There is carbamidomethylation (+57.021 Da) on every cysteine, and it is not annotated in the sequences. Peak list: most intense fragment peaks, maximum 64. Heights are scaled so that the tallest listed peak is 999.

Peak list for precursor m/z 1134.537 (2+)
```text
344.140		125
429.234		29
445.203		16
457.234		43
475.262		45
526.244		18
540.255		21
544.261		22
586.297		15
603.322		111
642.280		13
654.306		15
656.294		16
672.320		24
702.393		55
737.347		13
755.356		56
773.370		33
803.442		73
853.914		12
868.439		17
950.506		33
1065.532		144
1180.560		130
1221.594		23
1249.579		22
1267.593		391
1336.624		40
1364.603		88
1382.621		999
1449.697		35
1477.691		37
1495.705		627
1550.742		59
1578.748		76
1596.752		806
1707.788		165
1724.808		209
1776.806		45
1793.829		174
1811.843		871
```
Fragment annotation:
y(4) 475.262
y(5) 603.322
y(6) 702.393
y(7) 803.442
y(8) 950.506
y(9) 1065.532
y(10) 1180.560
y(11) 1267.593
y(12) 1382.621
y(13) 1495.705
y(14) 1596.752
y(15) 1724.808
y(16) 1811.843
b(4) 457.234
b(5) 544.261
b(6) 672.320
b(7) 773.370
y(5)-NH3 586.297
y(11)-H2O 1249.579
y(12)-H2O 1364.603
y(13)-H2O 1477.691
y(14)-H2O 1578.748
y(15)-NH3 1707.788
b(6)-H2O 654.306
b(7)-H2O 755.356
b(8)-H2O 868.439
a(4) 429.234
Candidate: VDEISQTIDSDS(+27.99)FTVQNSVR - 0.90
PTMs: formylation on S12 | Bonds covered: 13 of 19 | Measured neutral mass: 2267.059 Da | Stretches of unproven order: V1-I4, N17-R20

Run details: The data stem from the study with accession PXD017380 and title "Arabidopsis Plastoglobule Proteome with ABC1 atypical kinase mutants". Species: Arabidopsis thaliana. Digestion of the proteins employed trypsin. MS/MS acquired on Q Exactive.